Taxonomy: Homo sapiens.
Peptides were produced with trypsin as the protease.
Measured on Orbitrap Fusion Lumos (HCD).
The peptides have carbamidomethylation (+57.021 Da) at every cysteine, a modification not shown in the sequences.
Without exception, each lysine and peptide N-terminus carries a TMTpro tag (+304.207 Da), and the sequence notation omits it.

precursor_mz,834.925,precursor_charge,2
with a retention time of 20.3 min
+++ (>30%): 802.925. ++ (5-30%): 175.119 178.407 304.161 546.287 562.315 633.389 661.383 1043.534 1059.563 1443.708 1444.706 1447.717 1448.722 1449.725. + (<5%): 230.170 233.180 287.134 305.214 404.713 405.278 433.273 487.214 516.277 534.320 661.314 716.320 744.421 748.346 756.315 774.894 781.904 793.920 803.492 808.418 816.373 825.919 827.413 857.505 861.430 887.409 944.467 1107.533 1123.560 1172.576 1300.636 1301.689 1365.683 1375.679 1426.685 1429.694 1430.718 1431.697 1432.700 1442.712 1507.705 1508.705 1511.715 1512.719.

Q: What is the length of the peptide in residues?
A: It contains 11 residues.

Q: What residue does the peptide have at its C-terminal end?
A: Arginine, written R.

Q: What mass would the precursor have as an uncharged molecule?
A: Neutral mass: 1667.835 Da; formula: (m/z − 1.00728) × 2.

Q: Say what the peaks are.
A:
175.119: y1
287.134: y2-NH3
304.161: y2
305.214: whole tag
405.278: a1
433.273: b1
534.320: a2
546.287: y4
562.315: b2
633.389: a3
661.314: y5
661.383: b3
744.421: b4-CH4SO
748.346: y6
802.925: precursor-CH4SO 2+
808.418: b4
825.919: precursor-H2O 2+
857.505: b5-CH4SO
861.430: y7
944.467: y8-CH4SO
1043.534: y9-CH4SO
1059.563: b7-CH4SO
1107.533: y9
1123.560: b7
1172.576: y10-CH4SO
1301.689: b9-CH4SO
1365.683: b9

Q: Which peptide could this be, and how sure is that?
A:
1. QEVM(ox)ISDLEER (0.99)